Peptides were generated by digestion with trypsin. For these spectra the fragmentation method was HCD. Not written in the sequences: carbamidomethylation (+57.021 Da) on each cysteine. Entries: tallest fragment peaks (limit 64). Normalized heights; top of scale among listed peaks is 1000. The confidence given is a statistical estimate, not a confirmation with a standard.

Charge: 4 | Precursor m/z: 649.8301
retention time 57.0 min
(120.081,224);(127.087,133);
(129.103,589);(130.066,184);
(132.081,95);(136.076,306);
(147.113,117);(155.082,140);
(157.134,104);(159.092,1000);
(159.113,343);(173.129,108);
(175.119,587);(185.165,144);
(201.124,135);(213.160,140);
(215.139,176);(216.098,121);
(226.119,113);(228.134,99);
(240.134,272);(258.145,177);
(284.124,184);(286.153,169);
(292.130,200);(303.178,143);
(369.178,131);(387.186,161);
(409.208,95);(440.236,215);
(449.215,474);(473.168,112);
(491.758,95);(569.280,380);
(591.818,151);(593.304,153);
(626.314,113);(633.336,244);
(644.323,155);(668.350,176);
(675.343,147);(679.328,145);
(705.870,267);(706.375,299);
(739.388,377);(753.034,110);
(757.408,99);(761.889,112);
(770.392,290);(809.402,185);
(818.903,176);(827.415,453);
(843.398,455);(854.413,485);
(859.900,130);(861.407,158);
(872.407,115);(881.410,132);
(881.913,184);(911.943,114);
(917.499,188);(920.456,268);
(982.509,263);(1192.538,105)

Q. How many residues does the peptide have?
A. A total of 22 residues.

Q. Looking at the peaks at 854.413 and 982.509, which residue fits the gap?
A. They sit 128.096 apart, and that matches lysine (K) (residue mass 128.095).

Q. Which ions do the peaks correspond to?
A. y1+ +R (175.119) | y2+ +Q (303.178) | y3+ +H (440.236) | y4+ +E (569.280) | y5+ +V (668.350) | y6+ +A (739.388) | y7+ +D (854.413) | y8+ +K (982.509) | y8++ (491.758) | y10++ +SL (591.818) | y12++ +LD (705.870) | y13++ +E (770.392) | y14++ +N (827.415) | y15++ +W (920.456) | b2+ +EK (258.145) | b3+ +E (387.186) | b6+ +ISG (644.323) | b7+ +L (757.408) | y2-NH3+ (286.153) | y14-NH3++ (818.903) | y15-NH3++ (911.943) | b2-H2O+ (240.134) | b3-H2O+ (369.178) | b6-H2O+ (626.314) | int. IS-CO (173.129) | int. IS (201.124) | Imm-W (159.092) | y12++ isotope (706.375)

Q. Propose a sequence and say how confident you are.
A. EKEISGLWNELDSLKDAVEHQR (99%)